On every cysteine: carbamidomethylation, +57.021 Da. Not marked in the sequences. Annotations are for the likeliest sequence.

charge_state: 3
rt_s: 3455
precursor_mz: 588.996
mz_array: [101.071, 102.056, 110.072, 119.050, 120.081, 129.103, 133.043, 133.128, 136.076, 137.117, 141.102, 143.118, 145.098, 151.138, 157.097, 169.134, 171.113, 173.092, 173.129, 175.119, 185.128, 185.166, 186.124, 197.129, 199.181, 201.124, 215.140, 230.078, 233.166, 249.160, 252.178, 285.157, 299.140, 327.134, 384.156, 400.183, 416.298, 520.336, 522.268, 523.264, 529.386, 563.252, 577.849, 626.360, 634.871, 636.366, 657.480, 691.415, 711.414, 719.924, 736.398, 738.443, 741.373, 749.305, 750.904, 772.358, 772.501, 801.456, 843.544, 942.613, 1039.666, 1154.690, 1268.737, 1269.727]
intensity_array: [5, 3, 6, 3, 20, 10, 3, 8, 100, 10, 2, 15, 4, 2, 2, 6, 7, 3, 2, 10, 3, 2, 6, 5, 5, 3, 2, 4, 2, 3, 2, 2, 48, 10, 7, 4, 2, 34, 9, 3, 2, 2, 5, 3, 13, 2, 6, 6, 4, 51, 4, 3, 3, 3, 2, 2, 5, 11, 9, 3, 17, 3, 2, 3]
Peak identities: {"175.119": "y1 +R", "416.298": "y3 +LK", "529.386": "y4 +L", "657.480": "y5 +K", "772.501": "y6 +D", "843.544": "y7 +A", "942.613": "y8 +V", "1039.666": "y9 +P", "520.336": "y9++", "1154.690": "y10 +D", "577.849": "y10++", "1268.737": "y11 +N", "634.871": "y11++", "691.415": "y12++ +I", "719.924": "y13++ +G", "801.456": "y14++ +Y", "327.134": "b2 +YY", "384.156": "b3 +G", "626.360": "y11-NH3++", "711.414": "y13-NH3++", "299.140": "a2", "143.118": "int. GI-CO", "169.134": "int. PV-CO", "171.113": "int. GI", "197.129": "int. PV", "230.078": "int. ND", "285.157": "int. GIN", "400.183": "int. GIND", "136.076": "immonium Y"}
Top hit: YYGINDPVADKLLKR
Reliability: 99%
Not ruled out: none found
Calculated mass: 1763.9570 Da
Neutral mass: 1763.966 Da
Order not fixed by the main ion series: L13-K14

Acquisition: Derived from Homo sapiens. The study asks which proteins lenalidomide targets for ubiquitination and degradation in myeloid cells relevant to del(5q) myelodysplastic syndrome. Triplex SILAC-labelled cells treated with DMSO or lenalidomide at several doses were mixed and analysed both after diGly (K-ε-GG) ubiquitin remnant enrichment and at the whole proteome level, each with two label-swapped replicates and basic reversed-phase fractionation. Sample conditions: extract: whole proteome; method: triplex SILAC (light/medium/heavy), basic reversed-phase fractionation, Q Exactive; silac mix: light DMSO, medium lenalidomide 1 uM, heavy lenalidomide 10 uM; fraction: 12. Proteolytic enzyme: trypsin. The technique used to fragment the peptides was HCD.